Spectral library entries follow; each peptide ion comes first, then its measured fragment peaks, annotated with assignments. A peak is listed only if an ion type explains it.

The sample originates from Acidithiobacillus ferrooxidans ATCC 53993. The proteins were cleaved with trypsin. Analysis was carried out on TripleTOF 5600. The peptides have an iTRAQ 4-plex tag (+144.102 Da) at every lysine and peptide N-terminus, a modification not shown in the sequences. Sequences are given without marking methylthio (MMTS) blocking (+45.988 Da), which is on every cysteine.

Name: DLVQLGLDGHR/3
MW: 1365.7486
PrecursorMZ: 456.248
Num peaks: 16
110.0728 48 imm. H
145.1086 13 tag ion
175.1193 31 y1
260.1384 84 b1
345.2218 36 a2
369.1955 47 y3
373.2205 100 b2
444.2854 32 a3
467.1929 18 y4-NH3
472.2875 70 b3
484.2297 39 y4
597.3018 18 y5
600.3386 44 b4
637.3007 14 y6-NH3
654.3340 62 y6
767.4050 14 y7
ID confidence: 99%

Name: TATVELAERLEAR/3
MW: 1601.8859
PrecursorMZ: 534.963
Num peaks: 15
145.1087 71 tag ion
175.1209 52 y1
246.1580 65 b1
418.2344 43 b3
488.2760 30 y4
499.2944 35 b4-H2O
517.3013 32 b4
584.3173 53 y10-H2O++
627.3650 38 y5-NH3
646.3566 48 b5
679.3798 33 b11++
756.4029 36 y6-NH3
827.4297 100 y7-NH3
940.5274 36 y8-NH3
1069.5593 45 y9-NH3
ID confidence: 99%

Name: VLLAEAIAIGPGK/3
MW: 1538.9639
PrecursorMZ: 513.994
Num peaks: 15
145.1101 33 tag ion
244.1772 31 b1
291.2168 50 y1
348.2370 47 y2
357.2641 54 b2
442.3503 17 a3
445.2897 51 y3
470.3437 57 b3
502.3096 96 y4
541.3831 67 b4
615.3904 22 y5
670.4282 100 b5
686.4454 25 y6
741.4657 81 b6
854.5587 11 b7
ID confidence: 99%